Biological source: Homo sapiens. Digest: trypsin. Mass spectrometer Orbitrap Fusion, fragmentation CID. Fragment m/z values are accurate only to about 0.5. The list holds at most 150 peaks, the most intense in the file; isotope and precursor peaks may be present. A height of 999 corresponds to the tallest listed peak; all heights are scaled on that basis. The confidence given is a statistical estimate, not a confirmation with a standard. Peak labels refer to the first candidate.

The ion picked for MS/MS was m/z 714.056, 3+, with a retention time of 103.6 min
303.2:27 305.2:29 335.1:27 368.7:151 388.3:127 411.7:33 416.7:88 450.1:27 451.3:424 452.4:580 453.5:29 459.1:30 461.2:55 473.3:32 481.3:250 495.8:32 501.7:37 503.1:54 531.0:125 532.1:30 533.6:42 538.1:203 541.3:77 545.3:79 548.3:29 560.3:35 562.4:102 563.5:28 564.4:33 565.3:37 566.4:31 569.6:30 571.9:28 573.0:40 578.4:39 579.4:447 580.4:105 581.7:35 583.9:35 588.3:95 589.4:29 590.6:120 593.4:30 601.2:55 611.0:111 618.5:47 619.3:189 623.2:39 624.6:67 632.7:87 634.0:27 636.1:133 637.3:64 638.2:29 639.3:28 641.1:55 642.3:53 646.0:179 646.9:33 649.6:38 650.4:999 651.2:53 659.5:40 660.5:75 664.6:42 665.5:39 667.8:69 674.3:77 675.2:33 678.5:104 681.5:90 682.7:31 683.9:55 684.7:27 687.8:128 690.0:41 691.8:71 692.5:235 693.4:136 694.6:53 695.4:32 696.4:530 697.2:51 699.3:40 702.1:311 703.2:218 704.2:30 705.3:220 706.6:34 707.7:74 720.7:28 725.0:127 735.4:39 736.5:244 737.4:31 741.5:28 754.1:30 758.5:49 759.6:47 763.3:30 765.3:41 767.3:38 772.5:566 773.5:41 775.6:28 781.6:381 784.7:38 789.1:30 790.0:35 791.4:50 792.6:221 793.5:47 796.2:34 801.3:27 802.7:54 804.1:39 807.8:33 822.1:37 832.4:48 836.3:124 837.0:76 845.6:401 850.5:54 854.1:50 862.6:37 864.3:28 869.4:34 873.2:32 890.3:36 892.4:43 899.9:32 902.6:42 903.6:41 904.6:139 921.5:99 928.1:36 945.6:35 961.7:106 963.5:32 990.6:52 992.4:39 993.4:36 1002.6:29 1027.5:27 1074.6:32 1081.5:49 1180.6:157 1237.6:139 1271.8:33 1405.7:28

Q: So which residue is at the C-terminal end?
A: Lysine, written K.

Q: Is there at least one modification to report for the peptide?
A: Yes. Modification list: a TMTpro tag on the N-terminus and a TMTpro tag on K14.

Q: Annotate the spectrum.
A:
y1+	451.3
y2+	579.4
y3+	692.5
y5+	850.5
b3+	660.5
b4++	388.3
b5++	416.7
b6+	945.6
b7+	1074.6
b7++	538.1
b8++	588.3
b11++	725.0
b12++	781.6
b13++	845.6
y2-NH3+	562.4
b12-H2O++	772.5
b9++ or y9-H2O++	646.0
y2-NH3+ M+1	563.5
y2+ M+1	580.4
y3+ M+1	693.4

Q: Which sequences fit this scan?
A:
1. [TMTpro]-HFADGLETDGTLQK[TMTpro] [0.98]

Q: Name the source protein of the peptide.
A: Kinetochore-associated protein DSN1 homolog (DSN1, Q9H410), residues 177 to 190.

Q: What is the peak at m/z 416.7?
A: At m/z 416.7: b5++, corresponding to the first 5 residues (HFADG), charge 2+.

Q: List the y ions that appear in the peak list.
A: y1, y2, y3 and y5.